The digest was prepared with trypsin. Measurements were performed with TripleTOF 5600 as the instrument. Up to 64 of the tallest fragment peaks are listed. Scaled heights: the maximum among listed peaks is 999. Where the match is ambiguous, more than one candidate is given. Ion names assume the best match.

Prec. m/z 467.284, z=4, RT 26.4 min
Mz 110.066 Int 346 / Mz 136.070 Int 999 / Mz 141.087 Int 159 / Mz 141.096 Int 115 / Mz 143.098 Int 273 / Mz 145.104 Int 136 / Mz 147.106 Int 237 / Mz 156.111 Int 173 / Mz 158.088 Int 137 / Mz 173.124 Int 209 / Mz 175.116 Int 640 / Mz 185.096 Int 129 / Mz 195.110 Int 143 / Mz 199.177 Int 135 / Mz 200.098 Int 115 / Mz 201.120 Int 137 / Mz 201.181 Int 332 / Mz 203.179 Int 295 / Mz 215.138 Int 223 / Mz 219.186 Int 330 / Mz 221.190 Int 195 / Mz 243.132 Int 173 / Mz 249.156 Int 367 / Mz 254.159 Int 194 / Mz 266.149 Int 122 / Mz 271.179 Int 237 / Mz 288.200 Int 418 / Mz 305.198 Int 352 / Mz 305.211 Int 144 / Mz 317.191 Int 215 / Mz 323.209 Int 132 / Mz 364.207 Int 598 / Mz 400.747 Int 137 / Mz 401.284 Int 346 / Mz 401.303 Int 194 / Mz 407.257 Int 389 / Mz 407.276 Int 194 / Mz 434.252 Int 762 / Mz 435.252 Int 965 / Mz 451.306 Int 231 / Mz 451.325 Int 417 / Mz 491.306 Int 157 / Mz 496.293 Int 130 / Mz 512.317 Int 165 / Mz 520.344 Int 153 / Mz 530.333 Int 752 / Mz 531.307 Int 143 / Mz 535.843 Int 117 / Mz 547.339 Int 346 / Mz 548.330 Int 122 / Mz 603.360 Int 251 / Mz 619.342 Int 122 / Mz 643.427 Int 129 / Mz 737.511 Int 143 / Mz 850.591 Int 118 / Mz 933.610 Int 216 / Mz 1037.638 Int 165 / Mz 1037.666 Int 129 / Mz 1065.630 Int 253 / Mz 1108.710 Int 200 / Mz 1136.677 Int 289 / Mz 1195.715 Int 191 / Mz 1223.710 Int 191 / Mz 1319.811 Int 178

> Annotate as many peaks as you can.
[(175.116, "y1"), (288.200, "y2"), (401.284, "y3"), (530.333, "y4"), (434.252, "b1"), (547.339, "b2"), (400.747, "b4^2"), (1065.630, "b7"), (1136.677, "b8"), (1223.710, "b9"), (271.179, "y2-NH3"), (512.317, "y4-H2O"), (603.360, "b9-H2O^2"), (1037.638, "a7"), (266.149, "internal PPA"), (305.211, "cleaved tag")]

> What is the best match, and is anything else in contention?
(itraq8)-ELPRPPAASLELIR (0.99)

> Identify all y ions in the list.
y1, y2, y3 and y4.